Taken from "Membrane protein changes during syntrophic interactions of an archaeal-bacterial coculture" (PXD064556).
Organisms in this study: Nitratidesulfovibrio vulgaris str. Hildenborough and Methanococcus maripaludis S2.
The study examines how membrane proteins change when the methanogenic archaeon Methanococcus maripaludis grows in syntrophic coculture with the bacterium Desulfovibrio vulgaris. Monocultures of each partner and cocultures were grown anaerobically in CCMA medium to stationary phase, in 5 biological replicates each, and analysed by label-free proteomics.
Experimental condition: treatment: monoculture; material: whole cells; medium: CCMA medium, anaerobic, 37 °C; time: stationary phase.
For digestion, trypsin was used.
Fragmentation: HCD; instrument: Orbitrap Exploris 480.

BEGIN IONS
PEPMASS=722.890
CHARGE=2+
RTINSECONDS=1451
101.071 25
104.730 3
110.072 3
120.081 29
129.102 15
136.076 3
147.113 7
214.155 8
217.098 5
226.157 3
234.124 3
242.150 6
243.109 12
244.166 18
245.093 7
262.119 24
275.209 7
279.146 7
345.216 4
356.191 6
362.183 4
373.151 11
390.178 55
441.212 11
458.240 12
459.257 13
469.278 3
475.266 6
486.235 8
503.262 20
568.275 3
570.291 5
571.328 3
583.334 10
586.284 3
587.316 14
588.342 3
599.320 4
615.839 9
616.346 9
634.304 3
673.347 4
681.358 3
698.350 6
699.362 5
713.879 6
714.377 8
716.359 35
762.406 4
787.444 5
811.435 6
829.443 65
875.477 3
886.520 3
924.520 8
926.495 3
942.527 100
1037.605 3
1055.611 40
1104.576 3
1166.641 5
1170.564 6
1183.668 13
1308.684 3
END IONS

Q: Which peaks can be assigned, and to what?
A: 101.071 -> immonium Q, 120.081 -> immonium F, 129.102 -> y1-H2O, 147.113 -> y1, 214.155 -> int. QI-CO, 226.157 -> y2-H2O, 234.124 -> a2, 242.150 -> int. QI, 243.109 -> int. NQ, 244.166 -> y2, 245.093 -> b2-NH3, 262.119 -> b2, 345.216 -> y3, 356.191 -> int. NQI, 362.183 -> a3, 373.151 -> b3-NH3, 390.178 -> b3, 459.257 -> y5, 469.278 -> int. NQII, 475.266 -> a4, 486.235 -> b4-NH3, 503.262 -> b4, 570.291 -> y6-NH3, 583.334 -> y11-H2O^2, 587.316 -> y6, 599.320 -> b5-NH3, 616.346 -> b5, 698.350 -> y7-H2O, 714.377 -> prec-NH3^2, 716.359 -> y7, 811.435 -> y8-H2O, 829.443 -> y8, 924.520 -> y9-H2O, 942.527 -> y9, 1037.605 -> y10-H2O, 1055.611 -> y10, 1166.641 -> y11-NH3, 1183.668 -> y11

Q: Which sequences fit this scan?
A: FNQIIIEQGGTPK (90%)